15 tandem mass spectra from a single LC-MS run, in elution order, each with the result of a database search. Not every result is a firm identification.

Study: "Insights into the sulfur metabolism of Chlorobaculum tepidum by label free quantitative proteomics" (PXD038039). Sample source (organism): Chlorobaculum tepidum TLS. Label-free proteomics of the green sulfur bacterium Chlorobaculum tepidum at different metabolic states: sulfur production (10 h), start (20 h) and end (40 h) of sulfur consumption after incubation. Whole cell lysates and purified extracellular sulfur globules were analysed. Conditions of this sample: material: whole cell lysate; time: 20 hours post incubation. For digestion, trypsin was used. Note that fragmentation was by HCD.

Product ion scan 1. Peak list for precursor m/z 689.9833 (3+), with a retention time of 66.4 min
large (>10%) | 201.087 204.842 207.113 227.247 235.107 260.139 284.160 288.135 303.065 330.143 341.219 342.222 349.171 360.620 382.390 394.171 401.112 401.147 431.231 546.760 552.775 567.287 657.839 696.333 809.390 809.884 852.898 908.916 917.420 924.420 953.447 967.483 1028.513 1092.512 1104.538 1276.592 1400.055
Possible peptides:
1. YAESGGQVGDHGTLETAGYR	90%
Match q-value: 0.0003
Peak assignments: 567.287 -> y5 | 696.333 -> y6 +E | 967.483 -> y9 +GTL | 1104.538 -> y10 +H | 552.775 -> y10^2 | 1276.592 -> y12 +GD | 809.390 -> y16^2 | 852.898 -> y17^2 +S | 917.420 -> y18^2 +E | 235.107 -> b2 +YA | 207.113 -> a2 | 201.087 -> internal AE | 330.143 -> internal SGGQ | 809.884 -> y16^2 13C

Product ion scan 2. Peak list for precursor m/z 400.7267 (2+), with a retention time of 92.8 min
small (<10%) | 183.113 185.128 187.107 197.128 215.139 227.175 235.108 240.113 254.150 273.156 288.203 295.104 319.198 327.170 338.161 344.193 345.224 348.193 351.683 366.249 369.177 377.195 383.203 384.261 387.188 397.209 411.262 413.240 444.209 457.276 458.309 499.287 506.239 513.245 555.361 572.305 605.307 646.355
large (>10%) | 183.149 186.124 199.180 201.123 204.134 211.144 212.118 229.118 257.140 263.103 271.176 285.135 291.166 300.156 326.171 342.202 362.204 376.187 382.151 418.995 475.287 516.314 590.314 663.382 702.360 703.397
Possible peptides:
1. PLDIASGK	90%
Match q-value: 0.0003
Peak assignments: 204.134 -> y2 +GK | 291.166 -> y3 +S | 362.204 -> y4 +A | 475.287 -> y5 +I | 590.314 -> y6 +D | 703.397 -> y7 +L | 211.144 -> b2 +PL | 326.171 -> b3 +D | 186.124 -> y2-H2O | 187.107 -> y2-NH3 | 273.156 -> y3-H2O | 344.193 -> y4-H2O | 457.276 -> y5-H2O | 572.305 -> y6-H2O | 183.149 -> a2 | 185.128 -> internal IA | 201.123 -> internal LD-CO | 229.118 -> internal LD | 300.156 -> internal DIA | 342.202 -> internal LDI | 387.188 -> internal DIAS | 413.240 -> internal LDIA

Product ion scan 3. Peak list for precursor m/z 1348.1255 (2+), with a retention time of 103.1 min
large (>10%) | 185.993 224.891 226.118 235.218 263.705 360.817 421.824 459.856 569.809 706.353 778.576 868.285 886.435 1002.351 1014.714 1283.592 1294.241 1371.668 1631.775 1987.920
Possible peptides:
1. ASAGYEQPQMPYPPYQPSGTGGASPR via the M+1 peak	60%
Peak assignments: 886.435 -> y10 | 1371.668 -> y14 | 1631.775 -> y16 +PY | 1987.920 -> y19 +PQM | 226.118 -> internal QP

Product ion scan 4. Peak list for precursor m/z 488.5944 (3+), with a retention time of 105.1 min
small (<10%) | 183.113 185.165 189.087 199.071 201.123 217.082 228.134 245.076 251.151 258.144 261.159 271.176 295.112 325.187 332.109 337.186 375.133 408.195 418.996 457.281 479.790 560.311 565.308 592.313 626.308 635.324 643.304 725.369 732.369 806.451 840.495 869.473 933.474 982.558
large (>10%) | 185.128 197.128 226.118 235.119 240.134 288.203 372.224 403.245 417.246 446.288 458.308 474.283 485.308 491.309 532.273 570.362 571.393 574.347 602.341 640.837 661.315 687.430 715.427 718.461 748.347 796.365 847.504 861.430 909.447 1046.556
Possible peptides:
1. RVFAQISEDELR via the M+1 peak	99%
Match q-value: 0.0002
Peak assignments: 288.203 -> y2 +LR | 417.246 -> y3 +E | 532.273 -> y4 +D | 661.315 -> y5 +E | 748.347 -> y6 +S | 861.430 -> y7 +I | 403.245 -> b3 +RVF | 474.283 -> b4 +A | 602.341 -> b5 +Q | 715.427 -> b6 +I | 271.176 -> y2-NH3 | 643.304 -> y5-H2O | 446.288 -> a4 | 574.347 -> a5 | 687.430 -> a6 | 332.109 -> internal SED

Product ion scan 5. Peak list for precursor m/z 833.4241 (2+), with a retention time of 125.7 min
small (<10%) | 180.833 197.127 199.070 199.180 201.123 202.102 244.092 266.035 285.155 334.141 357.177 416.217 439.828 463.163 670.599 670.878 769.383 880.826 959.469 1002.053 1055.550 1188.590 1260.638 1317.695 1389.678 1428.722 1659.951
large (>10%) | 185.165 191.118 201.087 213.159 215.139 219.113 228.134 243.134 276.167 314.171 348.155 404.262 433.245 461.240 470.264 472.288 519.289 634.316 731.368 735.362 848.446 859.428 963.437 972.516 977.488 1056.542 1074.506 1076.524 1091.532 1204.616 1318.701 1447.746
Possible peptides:
1. FAELINEITDDTRK via the M+1 peak	90%
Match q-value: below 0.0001
Peak assignments: 404.262 -> y3 +TRK | 519.289 -> y4 +D | 634.316 -> y5 +D | 735.362 -> y6 +T | 848.446 -> y7 +I | 977.488 -> y8 +E | 1091.532 -> y9 +N | 1204.616 -> y10 +I | 1317.695 -> y11 +L | 219.113 -> b2 +FA | 348.155 -> b3 +E | 461.240 -> b4 +L | 416.217 -> y7-NH3^2 | 1074.506 -> y9-NH3 | 1428.722 -> y12-H2O | 191.118 -> a2 | 433.245 -> a4 | 197.127 -> internal IT-H2O | 201.087 -> internal AE | 215.139 -> internal IT | 228.134 -> internal IN | 243.134 -> internal EL | 244.092 -> internal NE | 314.171 -> internal AEL | 357.177 -> internal INE | 470.264 -> internal ELIN | 1318.701 -> y11 13C

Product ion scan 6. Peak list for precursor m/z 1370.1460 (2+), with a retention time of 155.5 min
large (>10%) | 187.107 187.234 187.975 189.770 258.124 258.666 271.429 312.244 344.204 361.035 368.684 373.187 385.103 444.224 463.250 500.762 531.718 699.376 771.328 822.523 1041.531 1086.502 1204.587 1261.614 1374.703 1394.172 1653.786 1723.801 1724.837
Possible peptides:
1. SVWAVGGDGWAYDIGYGGLDHVTASGK via the M+1 peak	90%
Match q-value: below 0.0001
Peak assignments: 463.250 -> y5 | 699.376 -> y7 +HV | 1041.531 -> y11 | 1204.587 -> y12 +Y | 1261.614 -> y13 +G | 1374.703 -> y14 +I | 187.107 -> b2 +SV | 373.187 -> b3 +W | 444.224 -> b4 +A | 1086.502 -> b11 | 258.124 -> internal WA

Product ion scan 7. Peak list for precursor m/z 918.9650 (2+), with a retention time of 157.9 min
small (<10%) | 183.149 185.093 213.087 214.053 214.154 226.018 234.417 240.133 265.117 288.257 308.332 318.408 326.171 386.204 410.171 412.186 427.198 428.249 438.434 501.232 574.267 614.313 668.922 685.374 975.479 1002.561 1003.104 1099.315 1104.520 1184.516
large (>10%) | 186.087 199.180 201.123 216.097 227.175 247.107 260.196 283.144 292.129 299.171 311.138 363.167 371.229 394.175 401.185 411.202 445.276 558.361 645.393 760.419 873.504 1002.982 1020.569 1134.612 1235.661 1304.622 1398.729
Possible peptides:
1. AGYFYTNFLN[Deamidated]SIGQIK	99%
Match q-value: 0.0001
Peak assignments: 260.196 -> y2 +IK | 445.276 -> y4 +GQ | 558.361 -> y5 +I | 645.393 -> y6 +S | 760.419 -> y7 +N[Deamidated] | 873.504 -> y8 +L | 1020.569 -> y9 +F | 1134.612 -> y10 +N | 1235.661 -> y11 +T | 1398.729 -> y12 +Y | 292.129 -> b3 +AGY | 371.229 -> y3-NH3 | 428.249 -> y4-NH3 | 1002.561 -> y9-H2O | 186.087 -> internal GQ | 201.123 -> internal SI | 216.097 -> internal TN | 247.107 -> internal YT-H2O | 265.117 -> internal YT | 283.144 -> internal YF-CO | 299.171 -> internal IGQ | 311.138 -> internal YF | 363.167 -> internal TNF | 386.204 -> internal SIGQ | 394.175 -> internal FYT-H2O | 412.186 -> internal FYT

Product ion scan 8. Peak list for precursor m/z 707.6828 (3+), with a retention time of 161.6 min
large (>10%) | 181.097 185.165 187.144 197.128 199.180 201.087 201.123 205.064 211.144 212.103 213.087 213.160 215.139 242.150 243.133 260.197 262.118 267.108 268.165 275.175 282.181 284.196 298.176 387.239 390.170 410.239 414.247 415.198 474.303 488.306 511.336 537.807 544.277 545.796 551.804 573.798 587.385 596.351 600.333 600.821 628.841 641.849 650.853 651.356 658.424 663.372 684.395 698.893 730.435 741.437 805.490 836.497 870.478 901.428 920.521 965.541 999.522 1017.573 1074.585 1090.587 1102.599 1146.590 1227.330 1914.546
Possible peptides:
1. GVDYVYSTSMPDFALVTVR via the M+1 peak	90%
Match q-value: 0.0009
Peak assignments: 474.303 -> y4 | 587.385 -> y5 +L | 658.424 -> y6 +A | 805.490 -> y7 +F | 920.521 -> y8 +D | 1017.573 -> y9 +P

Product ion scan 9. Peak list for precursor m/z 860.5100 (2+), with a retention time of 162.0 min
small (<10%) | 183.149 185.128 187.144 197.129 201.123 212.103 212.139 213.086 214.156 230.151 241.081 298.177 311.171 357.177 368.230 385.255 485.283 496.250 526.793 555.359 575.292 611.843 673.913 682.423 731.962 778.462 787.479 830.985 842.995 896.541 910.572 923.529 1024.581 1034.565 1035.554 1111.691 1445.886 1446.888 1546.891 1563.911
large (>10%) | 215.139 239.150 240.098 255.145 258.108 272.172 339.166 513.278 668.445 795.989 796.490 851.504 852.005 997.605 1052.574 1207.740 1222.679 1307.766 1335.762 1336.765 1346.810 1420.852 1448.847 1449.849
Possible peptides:
1. EQVRPISIELGLIPR	99%
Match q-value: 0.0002
Peak assignments: 272.172 -> y2 +PR | 385.255 -> y3 +I | 555.359 -> y5 +GL | 668.445 -> y6 +L | 910.572 -> y8 +IE | 997.605 -> y9 +S | 1207.740 -> y11 +PI | 682.423 -> y12^2 +R | 731.962 -> y13^2 +V | 795.989 -> y14^2 +Q | 258.108 -> b2 +EQ | 357.177 -> b3 +V | 513.278 -> b4 +R | 923.529 -> b8 | 1052.574 -> b9 +E | 526.793 -> b9^2 | 1222.679 -> b11 +LG | 611.843 -> b11^2 | 1335.762 -> b12 +L | 1448.847 -> b13 +I | 255.145 -> y2-NH3 | 368.230 -> y3-NH3 | 1346.810 -> y12-NH3 | 673.913 -> y12-NH3^2 | 1445.886 -> y13-NH3 | 787.479 -> y14-NH3^2 | 240.098 -> b2-H2O | 241.081 -> b2-NH3 | 339.166 -> b3-H2O | 496.250 -> b4-NH3 | 1034.565 -> b9-H2O | 1035.554 -> b9-NH3 | 485.283 -> a4 | 1024.581 -> a9 | 1307.766 -> a12 | 1420.852 -> a13 | 851.504 -> precursor-H2O^2 | 201.123 -> internal IS | 298.177 -> internal PIS | 796.490 -> y14^2 13C | 852.005 -> precursor-H2O^2 13C | 1336.765 -> b12 13C | 1446.888 -> y13-NH3 13C | 1449.849 -> b13 13C

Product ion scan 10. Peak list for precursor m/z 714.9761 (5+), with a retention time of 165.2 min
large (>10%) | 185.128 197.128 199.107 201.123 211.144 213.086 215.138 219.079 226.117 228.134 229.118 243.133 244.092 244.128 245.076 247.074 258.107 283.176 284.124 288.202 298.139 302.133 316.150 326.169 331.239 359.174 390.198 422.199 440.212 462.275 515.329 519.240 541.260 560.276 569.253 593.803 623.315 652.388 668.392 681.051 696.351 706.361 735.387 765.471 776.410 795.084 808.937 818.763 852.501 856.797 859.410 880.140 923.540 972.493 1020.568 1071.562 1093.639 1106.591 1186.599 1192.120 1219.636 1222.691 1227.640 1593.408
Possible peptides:
1. VTDMLAETAALAGNGDAAYRDKLEGIASLHGGIIR via the M+1 peak	99%
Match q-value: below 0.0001
Peak assignments: 288.202 -> y2 +IR | 515.329 -> y5 +GGI | 652.388 -> y6 +H | 765.471 -> y7 +L | 852.501 -> y8 +S | 923.540 -> y9 +A | 462.275 -> y9^2 | 1093.639 -> y11 +GI | 1222.691 -> y12 +E | 668.392 -> y13^2 +L | 1020.568 -> y19^2 | 1106.591 -> y21^2 +GD | 1192.120 -> y23^2 +GN | 795.084 -> y23^3 | 1227.640 -> y24^2 +A | 818.763 -> y24^3 | 880.140 -> y26^3 +AL | 201.123 -> b2 +VT | 316.150 -> b3 +D | 560.276 -> b5 +ML | 298.139 -> b3-H2O | 185.128 -> internal LA | 215.138 -> internal LE-CO | 219.079 -> internal DM-CO | 228.134 -> internal GGI | 243.133 -> internal LE | 244.092 -> internal GDA | 244.128 -> internal DK | 247.074 -> internal DM | 258.107 -> internal DAA | 284.124 -> internal AET-H2O | 302.133 -> internal AET

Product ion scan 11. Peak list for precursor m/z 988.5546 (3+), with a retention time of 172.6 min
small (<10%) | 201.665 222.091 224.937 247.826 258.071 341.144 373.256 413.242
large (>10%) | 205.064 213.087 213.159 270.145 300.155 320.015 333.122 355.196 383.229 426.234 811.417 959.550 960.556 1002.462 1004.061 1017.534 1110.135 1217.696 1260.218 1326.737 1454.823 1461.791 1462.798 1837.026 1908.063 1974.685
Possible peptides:
1. GM[Oxidation]QIDALLVVAGPDIKPLVLSQNAELSR	90%
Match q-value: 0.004
Peak assignments: 1017.534 -> y9 | 1326.737 -> y12 +PLV | 1454.823 -> y13 +K | 1837.026 -> y17 | 1908.063 -> y18 +A | 1004.061 -> y19^2 +V | 1110.135 -> y21^2 +LV | 205.064 -> b2 +GM[Oxidation] | 333.122 -> b3 +Q | 1217.696 -> b13-CH4SO | 213.087 -> internal PD | 213.159 -> internal LV | 300.155 -> internal IDA | 341.144 -> internal AGPD | 413.242 -> internal IDAL

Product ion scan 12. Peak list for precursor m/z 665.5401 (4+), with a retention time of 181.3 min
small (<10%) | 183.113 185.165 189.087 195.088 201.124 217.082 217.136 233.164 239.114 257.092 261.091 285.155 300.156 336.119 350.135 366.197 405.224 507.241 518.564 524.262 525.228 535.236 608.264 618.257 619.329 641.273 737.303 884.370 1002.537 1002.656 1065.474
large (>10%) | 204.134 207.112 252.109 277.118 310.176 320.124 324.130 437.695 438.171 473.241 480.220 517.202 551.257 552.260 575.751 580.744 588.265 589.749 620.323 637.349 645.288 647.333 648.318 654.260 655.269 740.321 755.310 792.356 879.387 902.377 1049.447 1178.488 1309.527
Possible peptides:
1. DTYHHTFFEMLGNWSFGDYYK via the M+1 peak	95%
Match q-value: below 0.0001
Peak assignments: 310.176 -> y2 +YK | 473.241 -> y3 +Y | 588.265 -> y4 +D | 645.288 -> y5 +G | 792.356 -> y6 +F | 879.387 -> y7 +S | 1065.474 -> y8 +W | 217.082 -> b2 +DT | 517.202 -> b4 +YH | 654.260 -> b5 +H | 755.310 -> b6 +T | 902.377 -> b7 +F | 1049.447 -> b8 +F | 525.228 -> b8^2 | 1178.488 -> b9 +E | 589.749 -> b9^2 | 1309.527 -> b10 +M | 655.269 -> b10^2 | 740.321 -> b12^2 +LG | 737.303 -> b6-H2O | 884.370 -> b7-H2O | 580.744 -> b9-H2O^2 | 189.087 -> a2 | 239.114 -> internal HT | 261.091 -> internal EM | 277.118 -> internal FE | 285.155 -> internal LGN | 320.124 -> internal FGD | 336.119 -> internal GDY

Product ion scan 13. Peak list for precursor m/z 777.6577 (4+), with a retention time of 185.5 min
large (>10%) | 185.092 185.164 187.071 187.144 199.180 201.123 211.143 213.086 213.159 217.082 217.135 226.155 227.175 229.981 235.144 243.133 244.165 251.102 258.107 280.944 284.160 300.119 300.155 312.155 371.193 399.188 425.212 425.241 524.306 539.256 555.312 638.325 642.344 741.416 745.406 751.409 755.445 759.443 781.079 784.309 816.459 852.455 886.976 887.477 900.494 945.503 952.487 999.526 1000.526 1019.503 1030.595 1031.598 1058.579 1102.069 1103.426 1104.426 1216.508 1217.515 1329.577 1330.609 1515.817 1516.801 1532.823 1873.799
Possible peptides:
1. KILEQFGEIQESLKEMALDYVSPDVPK via the M+1 peak	99%
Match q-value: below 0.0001
Peak assignments: 244.165 -> y2 +PK | 555.312 -> y5 +PDV | 642.344 -> y6 +S | 741.416 -> y7 +V | 1019.503 -> y9 +DY | 759.443 -> b6 | 816.459 -> b7 +G | 945.503 -> b8 +E | 1058.579 -> b9 +I | 1515.817 -> b13 | 886.976 -> b15^2 +KE | 952.487 -> b16^2 +M | 1102.069 -> b19^2 +ALD | 226.155 -> y2-H2O | 1030.595 -> a9 | 284.160 -> internal VSP | 300.119 -> internal SPD | 300.155 -> internal GEI | 312.155 -> internal PDV | 371.193 -> internal LEQ | 399.188 -> internal VSPD | 887.477 -> b15^2 13C | 1031.598 -> a9 13C

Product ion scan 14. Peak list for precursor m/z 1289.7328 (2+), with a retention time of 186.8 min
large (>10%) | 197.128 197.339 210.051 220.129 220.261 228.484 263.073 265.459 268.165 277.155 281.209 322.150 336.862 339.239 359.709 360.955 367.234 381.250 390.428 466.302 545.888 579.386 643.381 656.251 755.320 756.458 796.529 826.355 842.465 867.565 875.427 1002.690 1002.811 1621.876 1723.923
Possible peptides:
1. LYLPVAVVTPDDEAQVAPLIAAIAK via the M+1 peak	60%
Peak assignments: 796.529 -> y8 | 867.565 -> y9 +A | 1621.876 -> y16 | 277.155 -> b2 +LY | 756.458 -> b7 | 268.165 -> internal PVA | 367.234 -> internal PVAV | 381.250 -> internal LPVA | 466.302 -> internal PVAVV | 579.386 -> internal PLIAAI | 656.251 -> internal PDDEAQ

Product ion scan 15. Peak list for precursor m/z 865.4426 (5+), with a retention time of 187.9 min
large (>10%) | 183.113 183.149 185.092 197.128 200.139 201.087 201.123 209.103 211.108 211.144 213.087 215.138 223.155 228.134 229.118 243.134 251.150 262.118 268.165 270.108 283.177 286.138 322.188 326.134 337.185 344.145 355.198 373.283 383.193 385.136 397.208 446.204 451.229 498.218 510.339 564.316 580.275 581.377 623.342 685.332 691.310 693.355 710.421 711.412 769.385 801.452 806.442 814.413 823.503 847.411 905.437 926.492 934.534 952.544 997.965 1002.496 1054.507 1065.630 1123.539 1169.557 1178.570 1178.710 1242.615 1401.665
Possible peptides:
1. EVDPDGIMNPGKLEDYEALNHIFTPSFNLLELEAHILK via the M+1 peak	80%
Peak assignments: 373.283 -> y3 +ILK | 510.339 -> y4 +H | 581.377 -> y5 +A | 710.421 -> y6 +E | 823.503 -> y7 +L | 952.544 -> y8 +E | 1065.630 -> y9 +L | 1178.710 -> y10 +L | 229.118 -> b2 +EV | 344.145 -> b3 +D | 934.534 -> y8-H2O | 711.412 -> y12-H2O^2 | 211.108 -> b2-H2O | 326.134 -> b3-H2O | 201.123 -> a2 | 270.108 -> internal PDG | 283.177 -> internal PGK | 286.138 -> internal DGI | 322.188 -> internal AHI | 383.193 -> internal PDGI | 385.136 -> internal DPDG | 446.204 -> internal PSFN | 451.229 -> internal LEAH